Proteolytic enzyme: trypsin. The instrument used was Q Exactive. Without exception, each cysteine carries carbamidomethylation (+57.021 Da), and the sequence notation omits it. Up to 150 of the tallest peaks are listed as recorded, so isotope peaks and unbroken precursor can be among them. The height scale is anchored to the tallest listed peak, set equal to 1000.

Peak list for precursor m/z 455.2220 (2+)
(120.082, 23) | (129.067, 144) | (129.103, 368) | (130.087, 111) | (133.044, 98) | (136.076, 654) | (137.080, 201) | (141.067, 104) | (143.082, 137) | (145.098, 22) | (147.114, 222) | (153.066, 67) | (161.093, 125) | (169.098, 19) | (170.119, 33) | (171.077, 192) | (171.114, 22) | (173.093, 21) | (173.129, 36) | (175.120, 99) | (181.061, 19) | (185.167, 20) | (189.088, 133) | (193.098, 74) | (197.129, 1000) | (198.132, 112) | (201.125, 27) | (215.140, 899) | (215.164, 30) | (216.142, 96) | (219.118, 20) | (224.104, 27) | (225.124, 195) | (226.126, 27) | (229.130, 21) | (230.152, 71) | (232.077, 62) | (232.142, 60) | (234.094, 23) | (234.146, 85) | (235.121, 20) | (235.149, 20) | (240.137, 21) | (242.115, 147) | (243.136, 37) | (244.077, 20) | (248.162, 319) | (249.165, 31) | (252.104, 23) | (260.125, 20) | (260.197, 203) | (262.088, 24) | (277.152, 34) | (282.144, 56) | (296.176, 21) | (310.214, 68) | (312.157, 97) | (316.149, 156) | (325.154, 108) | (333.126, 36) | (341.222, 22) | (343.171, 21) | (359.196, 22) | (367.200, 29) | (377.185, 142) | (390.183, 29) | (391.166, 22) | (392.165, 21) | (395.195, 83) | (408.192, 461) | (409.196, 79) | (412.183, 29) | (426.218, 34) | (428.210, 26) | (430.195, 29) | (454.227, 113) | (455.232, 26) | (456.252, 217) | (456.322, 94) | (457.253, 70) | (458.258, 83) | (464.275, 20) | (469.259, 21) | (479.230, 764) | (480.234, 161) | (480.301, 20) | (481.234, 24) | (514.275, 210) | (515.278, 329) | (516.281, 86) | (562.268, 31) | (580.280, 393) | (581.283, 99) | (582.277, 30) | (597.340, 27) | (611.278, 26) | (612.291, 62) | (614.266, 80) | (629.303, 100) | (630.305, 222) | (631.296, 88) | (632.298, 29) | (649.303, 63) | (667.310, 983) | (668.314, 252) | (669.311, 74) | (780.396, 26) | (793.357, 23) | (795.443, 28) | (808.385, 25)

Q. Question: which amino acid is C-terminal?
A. Lysine, i.e. K.

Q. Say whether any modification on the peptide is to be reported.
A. Modifications to report: none.

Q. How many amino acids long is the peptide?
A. Peptide length = 8 residues.

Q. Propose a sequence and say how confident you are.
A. ELSTACTK (confidence 99%)

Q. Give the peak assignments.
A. y1-H2O = 129.103, y1-NH3 = 130.087, imm C(cam) = 133.044, internal TA-CO = 145.098, y1 = 147.114, internal ST-CO = 161.093, internal ST-H2O = 171.077, internal TA = 173.093, internal LS-CO = 173.129, internal ST = 189.088, internal LS = 201.125, a2 = 215.140, a2 isotope = 216.142, b2-H2O = 225.124, b2-H2O isotope = 226.126, y2-H2O = 230.152, internal AC = 232.077, internal CT-CO = 234.094, internal STA-H2O = 242.115, b2 = 243.136, internal CT-H2O = 244.077, y2 = 248.162, y2 isotope = 249.165, internal STA = 260.125, internal CT = 262.088, b3-H2O = 312.157, y6-H2O++ = 325.154, internal TAC = 333.126, y3-H2O = 390.183, y3-NH3 = 391.166, y3 = 408.192, y3 isotope = 409.196, y4 = 479.230, y4 isotope = 480.234, y4 2nd isotope = 481.234, y5-H2O = 562.268, y5 = 580.280, y5 isotope = 581.283, y6-H2O = 649.303, y6 = 667.310, y6 isotope = 668.314, y7 = 780.396

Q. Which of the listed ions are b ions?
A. b2.